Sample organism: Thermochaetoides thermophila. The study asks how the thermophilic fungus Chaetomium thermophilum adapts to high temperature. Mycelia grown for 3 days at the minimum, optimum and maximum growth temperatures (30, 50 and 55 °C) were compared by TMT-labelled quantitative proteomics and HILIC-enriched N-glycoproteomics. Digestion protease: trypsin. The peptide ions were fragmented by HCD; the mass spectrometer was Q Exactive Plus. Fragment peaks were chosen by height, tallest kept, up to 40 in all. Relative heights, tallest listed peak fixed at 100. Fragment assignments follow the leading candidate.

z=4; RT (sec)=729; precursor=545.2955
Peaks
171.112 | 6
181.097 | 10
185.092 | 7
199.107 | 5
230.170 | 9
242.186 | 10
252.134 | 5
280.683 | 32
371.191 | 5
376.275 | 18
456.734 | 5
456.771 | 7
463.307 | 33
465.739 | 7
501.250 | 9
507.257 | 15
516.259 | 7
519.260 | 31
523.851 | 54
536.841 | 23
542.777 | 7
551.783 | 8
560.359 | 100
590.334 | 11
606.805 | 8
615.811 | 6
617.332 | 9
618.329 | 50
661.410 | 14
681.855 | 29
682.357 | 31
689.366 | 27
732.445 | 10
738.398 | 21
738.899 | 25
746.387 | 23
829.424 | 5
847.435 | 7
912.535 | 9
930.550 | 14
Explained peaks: 376.275 y1+ +K[TMT6plex], 463.307 y2+ +S, 560.359 y3+ +P, 280.683 y3++, 661.410 y4+ +T, 732.445 y5+ +A, 930.550 y7+ +PT, 519.260 b3+ +[TMT6plex]-DSS, 618.329 b4+ +V, 689.366 b5+ +A, 746.387 b6+ +G, 847.435 b7+ +T, 912.535 y7-H2O+, 456.771 y7-H2O++, 501.250 b3-H2O+, 829.424 b7-H2O+, 590.334 a4+, 171.112 int VA, 181.097 int PT-H2O, 185.092 int PS, 199.107 int PT, 371.191 int PTAT, 230.170 cleaved tag
Proposed sequence: [TMT6plex]-DSSVAGTTTAQPTATPSK[TMT6plex]
Confidence: 99%
Modified residues: a TMT 6/10/11-plex tag on the N-terminus and a TMT 6/10/11-plex tag on K18
Error: -2.4 ppm
Residues whose order the peaks leave open: D1-S3, T8-Q11, P12-T13